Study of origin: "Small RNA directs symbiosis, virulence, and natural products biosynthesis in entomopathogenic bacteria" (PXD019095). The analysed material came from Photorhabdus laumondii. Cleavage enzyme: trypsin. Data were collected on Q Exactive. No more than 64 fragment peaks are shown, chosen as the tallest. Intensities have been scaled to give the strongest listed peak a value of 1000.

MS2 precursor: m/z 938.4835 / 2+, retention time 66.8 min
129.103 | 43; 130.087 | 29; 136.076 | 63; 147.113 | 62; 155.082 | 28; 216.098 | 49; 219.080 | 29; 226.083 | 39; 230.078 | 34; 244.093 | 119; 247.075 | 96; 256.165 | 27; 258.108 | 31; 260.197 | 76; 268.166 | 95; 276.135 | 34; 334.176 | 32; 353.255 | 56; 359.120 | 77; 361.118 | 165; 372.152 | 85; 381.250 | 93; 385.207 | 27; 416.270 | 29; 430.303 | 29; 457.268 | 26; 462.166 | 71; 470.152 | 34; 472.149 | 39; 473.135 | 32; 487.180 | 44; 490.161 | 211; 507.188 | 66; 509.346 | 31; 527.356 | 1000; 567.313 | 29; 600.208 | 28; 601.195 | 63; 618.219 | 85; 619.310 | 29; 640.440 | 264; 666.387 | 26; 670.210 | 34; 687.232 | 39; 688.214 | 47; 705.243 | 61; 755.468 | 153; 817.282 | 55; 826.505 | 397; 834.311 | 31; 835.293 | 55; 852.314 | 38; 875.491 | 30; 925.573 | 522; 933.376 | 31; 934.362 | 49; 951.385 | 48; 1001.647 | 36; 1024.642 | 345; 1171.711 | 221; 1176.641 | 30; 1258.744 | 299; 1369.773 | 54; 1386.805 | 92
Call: MDNEQSFVVADIPGLIK
Match confidence: confident, 99%
Runners-up: none
Modified residues: none; Formula: C83H134N20O27S; Monoisotopic mass: 1874.9448 Da; Precursor mass error: +4.1 ppm; Matched intensity: 87%; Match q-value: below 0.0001; Source protein: GTPase Obg (obg, Q7MYX6); Position in protein: 203-219; Protein's organism: Photorhabdus laumondii; Neutral mass: 1874.952 Da; Order not shown by the fragments: M1-D2, G14-L15
Fragment assignments:
129.10  y_1-18
130.09  y_1-17
147.11  y_1
155.08  internal PG
216.10  internal QS
219.08  a_2
226.08  internal NE-18
230.08  internal DN
244.09  internal NE
247.08  b_2
258.11  internal EQ
260.20  y_2
268.17  internal IPG
334.18  internal SFV
359.12  internal DNE
361.12  b_3
372.15  internal NEQ
381.25  internal IPGL
385.21  internal VVAD
430.30  y_4
462.17  a_4
472.15  b_4-18
473.14  b_4-17
487.18  internal DNEQ
490.16  b_4
527.36  y_5
600.21  b_5-18
601.20  b_5-17
618.22  b_5
640.44  y_6
755.47  y_7
826.51  y_8
834.31  b_7-18
835.29  b_7-17
852.31  b_7
925.57  y_9
933.38  b_8-18
934.36  b_8-17
951.39  b_8
1024.64  y_10
1171.71  y_11
1258.74  y_12
1369.77  y_13-17
1386.81  y_13